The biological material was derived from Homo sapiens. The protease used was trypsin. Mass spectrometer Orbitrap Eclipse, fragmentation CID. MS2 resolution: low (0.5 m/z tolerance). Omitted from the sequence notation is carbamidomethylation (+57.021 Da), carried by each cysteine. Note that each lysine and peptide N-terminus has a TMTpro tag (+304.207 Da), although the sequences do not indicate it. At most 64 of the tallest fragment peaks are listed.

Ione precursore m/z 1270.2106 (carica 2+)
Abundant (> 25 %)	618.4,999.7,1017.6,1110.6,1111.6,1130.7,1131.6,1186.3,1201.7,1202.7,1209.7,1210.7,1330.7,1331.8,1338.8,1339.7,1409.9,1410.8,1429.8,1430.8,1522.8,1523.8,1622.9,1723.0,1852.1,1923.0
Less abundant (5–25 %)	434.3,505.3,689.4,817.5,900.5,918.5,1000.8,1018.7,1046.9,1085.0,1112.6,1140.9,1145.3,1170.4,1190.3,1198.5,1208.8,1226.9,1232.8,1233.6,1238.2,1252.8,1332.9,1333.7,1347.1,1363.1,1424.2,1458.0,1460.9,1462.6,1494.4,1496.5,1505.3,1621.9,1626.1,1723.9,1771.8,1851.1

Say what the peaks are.
y(9) (1110.6) | b(11) (1429.8) | b(8) (1130.7) | y(12) (1409.9) | b(10) (1330.7) | y(10) (1209.7) | b(9) (1201.7) | b(7) (1017.6) | y(13) (1522.8) | b(11) iso1 (1430.8) | y(13) iso1 (1523.8) | b(10) iso1 (1331.8) | y(12) iso1 (1410.8) | b(3) (618.4) | y(10) iso1 (1210.7) | b(9) iso1 (1202.7) | b(7)-18 (999.7) | y(11) (1338.8) | y(15) (1723.0) | b(8) iso1 (1131.6) | b(15)-17 (1852.1) | b(4) (689.4) | y(15) iso1 (1723.9) | b(2) (505.3) | b(5) (817.5) | b(6) (918.5) | b(7)-18 iso1 (1000.8) | y(14) (1621.9) | b(7) iso1 (1018.7) | b(1) (434.3) | b(6)-18 (900.5) | y(16) or b(15)-18 (1851.1)

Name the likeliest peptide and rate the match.
* EALAQTVLAEVPTQLVSYFR	high

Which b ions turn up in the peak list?
b1, b2, b3, b4, b5, b6, b7, b8, b9, b10 and b11.